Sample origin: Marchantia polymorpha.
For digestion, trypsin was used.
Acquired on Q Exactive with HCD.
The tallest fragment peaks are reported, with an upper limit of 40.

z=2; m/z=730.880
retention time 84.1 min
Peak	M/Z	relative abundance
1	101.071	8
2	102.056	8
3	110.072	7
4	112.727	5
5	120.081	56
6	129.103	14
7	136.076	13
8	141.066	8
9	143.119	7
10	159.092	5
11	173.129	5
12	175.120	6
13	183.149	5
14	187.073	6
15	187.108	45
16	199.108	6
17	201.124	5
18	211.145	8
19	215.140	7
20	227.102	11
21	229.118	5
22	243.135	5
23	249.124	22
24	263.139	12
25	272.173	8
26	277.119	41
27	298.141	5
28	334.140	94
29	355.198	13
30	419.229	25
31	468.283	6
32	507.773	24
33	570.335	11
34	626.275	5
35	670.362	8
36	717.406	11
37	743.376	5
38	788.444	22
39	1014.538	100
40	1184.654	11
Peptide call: FEGLPEAFGQLPR
Probability correct: 99%
Modified residues: none
Elemental formula: C68H101N17O19
Backbone bonds with an ion: 8 of 12
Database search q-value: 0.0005
Specificity: one end was not made by the enzyme
Residues whose order the peaks leave open: F1-E2, P5-E6, G9-L11
Peak identities:
175.120 → y1
272.173 → y2
570.335 → y5
717.406 → y6
788.444 → y7
1014.538 → y9
507.773 → y9 2+
1184.654 → y11
277.119 → b2
334.140 → b3
249.124 → a2
183.149 → internal-LP-CO
187.073 → internal-EG
199.108 → internal-PE-CO
211.145 → internal-LP
227.102 → internal-PE
298.141 → internal-PEA
101.071 → imm Q
102.056 → imm E
120.081 → imm F